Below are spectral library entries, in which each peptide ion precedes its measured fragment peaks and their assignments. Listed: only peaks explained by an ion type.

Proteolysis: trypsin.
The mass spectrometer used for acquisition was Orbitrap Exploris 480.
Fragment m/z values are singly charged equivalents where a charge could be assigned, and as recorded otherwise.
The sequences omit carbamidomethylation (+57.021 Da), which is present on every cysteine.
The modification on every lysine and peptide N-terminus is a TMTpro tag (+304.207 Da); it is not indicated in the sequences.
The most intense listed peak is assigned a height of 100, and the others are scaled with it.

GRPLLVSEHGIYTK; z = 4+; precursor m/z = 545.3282
110.071[61] <imm H>
136.075[12] <imm Y>
195.087[2] <int HG>
259.672[2] <b2++>
305.214[4] <intact tag>
451.318[11] <y1>
470.816[4] <b6++>
505.326[3] <b7-H2O++>
552.366[29] <y2>
569.850[3] <b8-H2O++>
647.382[4] <b9++>
697.418[2] <y3-H2O>
715.429[18] <y3>
885.536[3] <y5>
1128.702[21] <a8>
1156.698[100] <b8>
1265.761[7] <a9>
1293.756[43] <b9>
1350.778[65] <b10>
Certainty: near certain, 99%

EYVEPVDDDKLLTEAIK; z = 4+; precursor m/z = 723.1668
136.075[62] <imm Y>
305.214[21] <intact tag>
434.255[14] <b1>
451.319[100] <y1>
564.403[33] <y2>
597.317[17] <b2>
635.439[14] <y3>
696.388[34] <b3>
778.393[12] <int DDDK>
825.430[98] <b4>
865.527[12] <y5>
1798.930[33] <b10>
Certainty: very likely, 90%